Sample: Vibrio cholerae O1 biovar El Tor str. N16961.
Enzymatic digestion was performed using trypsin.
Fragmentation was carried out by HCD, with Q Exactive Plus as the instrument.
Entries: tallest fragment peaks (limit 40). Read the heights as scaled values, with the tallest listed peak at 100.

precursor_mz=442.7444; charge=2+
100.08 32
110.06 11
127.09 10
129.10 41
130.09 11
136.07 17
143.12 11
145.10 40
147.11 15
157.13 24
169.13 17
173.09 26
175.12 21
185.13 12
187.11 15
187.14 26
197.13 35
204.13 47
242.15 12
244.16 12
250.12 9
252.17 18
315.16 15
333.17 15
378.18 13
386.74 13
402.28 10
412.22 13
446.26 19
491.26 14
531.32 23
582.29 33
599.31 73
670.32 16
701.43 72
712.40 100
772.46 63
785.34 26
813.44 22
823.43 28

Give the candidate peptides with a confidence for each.
ATLH[Oxidation]IEGK
Probability: 90%

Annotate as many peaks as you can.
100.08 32 unassigned
110.06 11 unassigned
127.09 10 unassigned
129.10 41 y1-H2O
130.09 11 y1-NH3
136.07 17 unassigned
143.12 11 unassigned
145.10 40 a2
147.11 15 y1
157.13 24 unassigned
169.13 17 unassigned
173.09 26 b2
175.12 21 unassigned
185.13 12 unassigned
187.11 15 y2-NH3
187.14 26 unassigned
197.13 35 unassigned
204.13 47 y2
242.15 12 unassigned
244.16 12 unassigned
250.12 9 unassigned
252.17 18 unassigned
315.16 15 y3-H2O
333.17 15 y3
378.18 13 unassigned
386.74 13 unassigned
402.28 10 unassigned
412.22 13 unassigned
446.26 19 y4
491.26 14 unassigned
531.32 23 unassigned
582.29 33 y5-NH3
599.31 73 y5
670.32 16 unassigned
701.43 72 unassigned
712.40 100 y6
772.46 63 unassigned
785.34 26 unassigned
813.44 22 y7
823.43 28 unassigned